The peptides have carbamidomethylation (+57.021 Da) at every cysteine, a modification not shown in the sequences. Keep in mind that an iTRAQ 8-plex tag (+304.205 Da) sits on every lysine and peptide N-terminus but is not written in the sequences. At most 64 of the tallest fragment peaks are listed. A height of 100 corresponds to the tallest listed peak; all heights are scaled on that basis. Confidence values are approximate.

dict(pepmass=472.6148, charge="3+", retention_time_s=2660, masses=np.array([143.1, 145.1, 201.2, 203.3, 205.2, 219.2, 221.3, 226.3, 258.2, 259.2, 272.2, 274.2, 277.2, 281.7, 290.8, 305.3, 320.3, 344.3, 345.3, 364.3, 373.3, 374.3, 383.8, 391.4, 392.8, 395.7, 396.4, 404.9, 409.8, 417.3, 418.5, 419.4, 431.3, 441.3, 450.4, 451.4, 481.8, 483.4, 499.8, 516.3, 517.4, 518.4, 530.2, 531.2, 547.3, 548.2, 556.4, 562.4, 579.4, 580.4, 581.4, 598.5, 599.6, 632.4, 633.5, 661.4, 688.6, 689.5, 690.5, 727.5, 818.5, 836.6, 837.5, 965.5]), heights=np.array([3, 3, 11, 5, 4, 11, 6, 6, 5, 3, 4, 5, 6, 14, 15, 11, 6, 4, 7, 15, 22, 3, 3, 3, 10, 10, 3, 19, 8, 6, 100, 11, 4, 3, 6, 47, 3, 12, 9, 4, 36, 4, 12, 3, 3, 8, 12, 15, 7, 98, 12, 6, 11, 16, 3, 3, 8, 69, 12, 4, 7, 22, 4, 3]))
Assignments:
451.4 → y1 +K
226.3 → y1^2
580.4 → y2 +E
290.8 → y2^2
727.5 → y3 +F
364.3 → y3^2
392.8 → y4^2 +G
450.4 → y5^2 +D
499.8 → y6^2 +V
418.5 → b1 +I
517.4 → b2 +V
632.4 → b3 +D
689.5 → b4 +G
345.3 → b4^2
836.6 → b5 +F
965.5 → b6 +E
483.4 → b6^2
562.4 → y2-H2O
818.5 → b5-H2O
409.8 → b5-H2O^2
419.4 → b1+i
518.4 → b2+i
581.4 → y2+i
633.5 → b3+i
690.5 → b4+i
837.5 → b5+i
Peptide call: IVDGFEK 0.99
Modifications: only the fixed ones
Elemental formula: C51[13C]14H106N14[15N]2O18
Matched intensity: 68%
Protein: Transforming, acidic coiled-coil containing protein 3 (Tacc3, A0A8I5Y652)
Neutral mass: 1414.823 Da
Residues whose order the peaks leave open: none

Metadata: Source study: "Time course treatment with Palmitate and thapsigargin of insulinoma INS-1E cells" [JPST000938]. The sample was taken from Rattus rattus. Proteins were subjected to digestion with trypsin. The instrument in this experiment was LTQ Orbitrap Velos; ions were fragmented by CID. Fragment tolerance: 0.5 m/z.